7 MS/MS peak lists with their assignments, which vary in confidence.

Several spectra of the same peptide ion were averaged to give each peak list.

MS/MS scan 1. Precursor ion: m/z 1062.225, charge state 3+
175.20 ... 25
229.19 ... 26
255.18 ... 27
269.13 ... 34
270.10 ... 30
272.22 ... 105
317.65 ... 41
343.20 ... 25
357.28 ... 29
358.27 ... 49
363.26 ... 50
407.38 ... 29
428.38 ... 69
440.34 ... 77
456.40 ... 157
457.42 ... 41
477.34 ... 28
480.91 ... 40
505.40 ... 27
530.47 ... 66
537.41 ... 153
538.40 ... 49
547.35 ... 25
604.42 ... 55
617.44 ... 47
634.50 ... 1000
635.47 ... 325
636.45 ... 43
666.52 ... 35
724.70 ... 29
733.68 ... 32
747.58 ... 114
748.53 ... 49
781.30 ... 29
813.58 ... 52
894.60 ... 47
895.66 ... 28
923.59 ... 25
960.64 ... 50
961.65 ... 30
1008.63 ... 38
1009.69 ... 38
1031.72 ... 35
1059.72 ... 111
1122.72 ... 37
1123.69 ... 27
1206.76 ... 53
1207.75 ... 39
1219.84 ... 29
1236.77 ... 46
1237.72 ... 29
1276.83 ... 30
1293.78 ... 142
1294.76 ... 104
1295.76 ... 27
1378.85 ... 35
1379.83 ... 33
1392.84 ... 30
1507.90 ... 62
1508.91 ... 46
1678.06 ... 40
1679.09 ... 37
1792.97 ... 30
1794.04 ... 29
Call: RLSVPLM[Oxidation]FVFGDSLVDVGNNNFLPPPAPR
Confidence in the match: 0.99
Lower-ranked matches: none
Mods: oxidation on M7
Formula: C146H226N38O40S
Assignments: 175.20 (y(1)), 272.22 (y(2)), 343.20 (y(3)), 440.34 (y(4)), 537.41 (y(5)), 634.50 (y(6)), 747.58 (y(7)), 894.60 (y(8)), 1008.63 (y(9)), 1122.72 (y(10)), 1236.77 (y(11)), 1293.78 (y(12)), 1392.84 (y(13)), 1507.90 (y(14)), 357.28 (b(3)), 456.40 (b(4)), 666.52 (b(6)), 813.58 (b(7)), 407.38 (b(7)²⁺), 960.64 (b(8)), 480.91 (b(8)²⁺), 1059.72 (b(9)), 530.47 (b(9)²⁺), 1206.76 (b(10)), 1378.85 (b(12)), 1678.06 (b(15)), 1792.97 (b(16)), 617.44 (y(6)-NH3), 428.38 (a(4)), 1031.72 (a(9)), 457.42 (b(4) 13C), 538.40 (y(5) 13C), 635.47 (y(6) 13C), 748.53 (y(7) 13C), 895.66 (y(8) 13C), 1123.69 (y(10) 13C), 1207.75 (b(10) 13C), 1237.72 (y(11) 13C), 1294.76 (y(12) 13C), 1379.83 (b(12) 13C), 1508.91 (y(14) 13C), 1679.09 (b(15) 13C), 1794.04 (b(16) 13C)

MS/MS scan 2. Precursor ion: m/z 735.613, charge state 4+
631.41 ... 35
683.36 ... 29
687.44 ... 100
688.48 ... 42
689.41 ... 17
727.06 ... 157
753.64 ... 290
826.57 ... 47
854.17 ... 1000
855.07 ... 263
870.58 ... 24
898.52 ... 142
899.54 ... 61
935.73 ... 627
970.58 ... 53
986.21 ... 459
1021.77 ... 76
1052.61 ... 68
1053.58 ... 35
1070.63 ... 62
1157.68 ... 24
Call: RGGVPYGGPGATYGGSPSFATGGGQQPFRR
Confidence in the match: 0.60
Lower-ranked matches: none
Assignments: 753.64 (y(14)²⁺), 854.17 (y(17)²⁺), 935.73 (y(18)²⁺), 986.21 (y(19)²⁺), 1021.77 (y(20)²⁺), 687.44 (b(7)), 898.52 (b(10)), 1070.63 (b(12)), 1157.68 (y(11)-NH3), 1052.61 (b(12)-H2O), 688.48 (b(7) 13C), 899.54 (b(10) 13C)

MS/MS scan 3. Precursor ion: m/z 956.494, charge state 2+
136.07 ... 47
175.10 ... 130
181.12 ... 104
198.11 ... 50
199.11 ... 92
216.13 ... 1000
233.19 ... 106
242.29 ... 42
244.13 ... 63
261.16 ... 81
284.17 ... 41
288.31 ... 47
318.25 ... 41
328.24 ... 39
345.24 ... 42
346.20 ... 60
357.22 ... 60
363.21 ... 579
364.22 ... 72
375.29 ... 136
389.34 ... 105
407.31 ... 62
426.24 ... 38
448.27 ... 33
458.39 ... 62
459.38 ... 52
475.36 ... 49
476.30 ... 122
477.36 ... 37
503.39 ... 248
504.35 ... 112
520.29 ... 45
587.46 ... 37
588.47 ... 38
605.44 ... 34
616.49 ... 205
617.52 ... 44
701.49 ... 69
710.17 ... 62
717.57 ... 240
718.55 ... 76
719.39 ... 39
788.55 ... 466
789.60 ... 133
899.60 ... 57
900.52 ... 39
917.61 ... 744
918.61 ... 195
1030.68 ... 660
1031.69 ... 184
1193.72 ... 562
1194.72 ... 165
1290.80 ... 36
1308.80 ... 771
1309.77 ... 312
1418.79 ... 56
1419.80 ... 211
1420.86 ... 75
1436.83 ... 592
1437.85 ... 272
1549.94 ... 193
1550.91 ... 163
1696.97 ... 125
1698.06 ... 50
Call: SQFLQDYIEATLQSIR
Confidence in the match: 0.99
Lower-ranked matches: none
Mods: none
Formula: C85H134N22O28
Assignments: 175.10 (y(1)), 288.31 (y(2)), 375.29 (y(3)), 503.39 (y(4)), 616.49 (y(5)), 717.57 (y(6)), 788.55 (y(7)), 917.61 (y(8)), 1030.68 (y(9)), 1193.72 (y(10)), 1308.80 (y(11)), 1436.83 (y(12)), 1549.94 (y(13)), 1696.97 (y(14)), 216.13 (b(2)), 363.21 (b(3)), 476.30 (b(4)), 357.22 (y(3)-H2O), 899.60 (y(8)-H2O), 588.47 (y(10)-H2O²⁺), 1290.80 (y(11)-H2O), 1418.79 (y(12)-H2O), 1419.80 (y(12)-NH3), 198.11 (b(2)-H2O), 199.11 (b(2)-NH3), 345.24 (b(3)-H2O), 346.20 (b(3)-NH3), 458.39 (b(4)-H2O), 587.46 (b(5)-NH3), 701.49 (b(6)-H2O), 448.27 (a(4)), 136.07 (imm Y), 364.22 (b(3) 13C), 477.36 (b(4) 13C), 504.35 (y(4) 13C), 617.52 (y(5) 13C), 718.55 (y(6) 13C), 789.60 (y(7) 13C), 918.61 (y(8) 13C), 1031.69 (y(9) 13C), 1194.72 (y(10) 13C), 1309.77 (y(11) 13C), 1420.86 (y(12)-NH3 13C), 1437.85 (y(12) 13C), 1550.91 (y(13) 13C), 1698.06 (y(14) 13C)

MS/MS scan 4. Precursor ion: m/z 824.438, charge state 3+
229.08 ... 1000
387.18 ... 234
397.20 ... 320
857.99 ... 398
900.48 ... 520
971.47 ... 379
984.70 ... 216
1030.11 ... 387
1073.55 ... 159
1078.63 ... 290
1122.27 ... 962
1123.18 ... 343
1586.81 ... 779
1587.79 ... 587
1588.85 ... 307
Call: VESVAGTLKPSQSDTALQEILER
Confidence in the match: 0.90
Lower-ranked matches: none
Mods: none
Formula: C105H179N29O39
Assignments: 900.48 (y(7)), 971.47 (y(8)), 1586.81 (y(14)), 857.99 (y(15)²⁺), 1078.63 (y(20)²⁺), 1122.27 (y(21)²⁺), 229.08 (b(2)), 984.70 (y(18)-H2O²⁺), 397.20 (b(4)-H2O), 387.18 (a(4)), 1587.79 (y(14) 13C)

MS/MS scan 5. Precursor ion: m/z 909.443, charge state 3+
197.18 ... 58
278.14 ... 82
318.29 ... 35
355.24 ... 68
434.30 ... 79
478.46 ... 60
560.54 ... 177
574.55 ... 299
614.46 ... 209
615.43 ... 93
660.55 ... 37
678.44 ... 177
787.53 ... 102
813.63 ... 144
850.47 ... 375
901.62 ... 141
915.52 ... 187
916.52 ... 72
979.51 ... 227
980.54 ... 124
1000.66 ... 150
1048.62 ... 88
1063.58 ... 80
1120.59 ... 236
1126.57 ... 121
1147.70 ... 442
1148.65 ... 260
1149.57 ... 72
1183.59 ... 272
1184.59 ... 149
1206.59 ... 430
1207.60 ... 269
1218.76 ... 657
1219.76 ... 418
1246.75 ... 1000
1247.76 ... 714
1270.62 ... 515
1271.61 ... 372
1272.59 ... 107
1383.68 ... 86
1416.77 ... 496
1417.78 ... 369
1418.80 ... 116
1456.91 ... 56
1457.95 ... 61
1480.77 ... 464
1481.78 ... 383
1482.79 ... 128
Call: [Acetyl]-VGYNPDKIAFVPISGFEGDNM[Oxidation]IER
Confidence in the match: 0.50
Lower-ranked matches: VGYNPDK[Acetyl]IAFVPISGFEGDNM[Oxidation]IER (prob. 0.40)
The site of the modification is ambiguous.
Assignments, taking the likeliest candidate: 678.44 (y(5)), 850.47 (y(7)), 979.51 (y(8)), 1126.57 (y(9)), 1183.59 (y(10)), 1270.62 (y(11)), 1383.68 (y(12)), 1480.77 (y(13)), 1000.66 (b(9)), 1147.70 (b(10)), 574.55 (b(10)²⁺), 1246.75 (b(11)), 1456.91 (b(13)), 660.55 (y(5)-H2O), 901.62 (a(8)), 1218.76 (a(11)), 980.54 (y(8) 13C), 1148.65 (b(10) 13C), 1184.59 (y(10) 13C), 1247.76 (b(11) 13C), 1271.61 (y(11) 13C), 1457.95 (b(13) 13C), 1481.78 (y(13) 13C)

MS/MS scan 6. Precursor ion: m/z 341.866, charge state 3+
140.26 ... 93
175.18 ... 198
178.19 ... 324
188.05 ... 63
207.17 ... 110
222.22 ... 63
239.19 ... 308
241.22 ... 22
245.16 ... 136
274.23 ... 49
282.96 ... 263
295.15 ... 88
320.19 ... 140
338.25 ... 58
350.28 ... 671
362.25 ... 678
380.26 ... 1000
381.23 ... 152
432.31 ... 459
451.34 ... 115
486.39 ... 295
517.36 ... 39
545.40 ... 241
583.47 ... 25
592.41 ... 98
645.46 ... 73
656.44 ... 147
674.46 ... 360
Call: VLHELIGDK
Confidence in the match: 0.90
Lower-ranked matches: none
Mods: none
Formula: C46H78N12O14
Assignments: 432.31 (y(4)), 545.40 (y(5)), 674.46 (y(6)), 350.28 (b(3)), 592.41 (b(5)), 245.16 (y(2)-NH3), 656.44 (y(6)-H2O)

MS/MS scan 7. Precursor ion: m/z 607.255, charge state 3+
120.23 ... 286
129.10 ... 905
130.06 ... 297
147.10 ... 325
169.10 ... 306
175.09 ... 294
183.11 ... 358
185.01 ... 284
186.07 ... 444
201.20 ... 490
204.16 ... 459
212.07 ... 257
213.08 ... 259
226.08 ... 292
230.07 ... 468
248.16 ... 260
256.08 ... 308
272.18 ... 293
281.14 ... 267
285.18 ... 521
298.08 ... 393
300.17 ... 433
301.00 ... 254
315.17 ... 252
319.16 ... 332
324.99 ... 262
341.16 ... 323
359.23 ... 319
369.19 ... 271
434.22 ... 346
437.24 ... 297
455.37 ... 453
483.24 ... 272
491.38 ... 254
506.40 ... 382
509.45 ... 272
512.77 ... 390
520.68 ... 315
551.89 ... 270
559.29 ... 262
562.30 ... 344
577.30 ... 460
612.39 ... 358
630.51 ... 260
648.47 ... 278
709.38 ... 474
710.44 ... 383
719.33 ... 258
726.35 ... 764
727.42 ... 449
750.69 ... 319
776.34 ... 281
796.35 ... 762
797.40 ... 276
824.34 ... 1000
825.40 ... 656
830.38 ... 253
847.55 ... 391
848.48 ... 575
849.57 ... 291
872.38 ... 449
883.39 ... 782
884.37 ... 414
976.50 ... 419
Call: RQS[Phospho]EENISSFQDDGK
Confidence in the match: 0.99
Lower-ranked matches: none
Mods: phosphorylation on S3
Formula: C70H111N22O33P
Assignments: 147.10 (y(1)), 204.16 (y(2)), 319.16 (y(3)), 434.22 (y(4)), 562.30 (y(5)), 709.38 (y(6)), 796.35 (y(7)), 883.39 (y(8)), 285.18 (b(2)), 824.34 (b(6)), 512.77 (b(8)²⁺), 719.33 (y(13)-H3PO4²⁺), 483.24 (b(4)-H3PO4), 726.35 (b(6)-H3PO4), 129.10 (a(1) or y(1)-H2O), 120.23 (imm F), 727.42 (b(6)-H3PO4 13C), 797.40 (y(7) 13C), 825.40 (b(6) 13C), 884.37 (y(8) 13C)

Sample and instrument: Sample species: Zea mays. The data were collected using HCD fragmentation. MS2 resolution: low (0.5 m/z tolerance).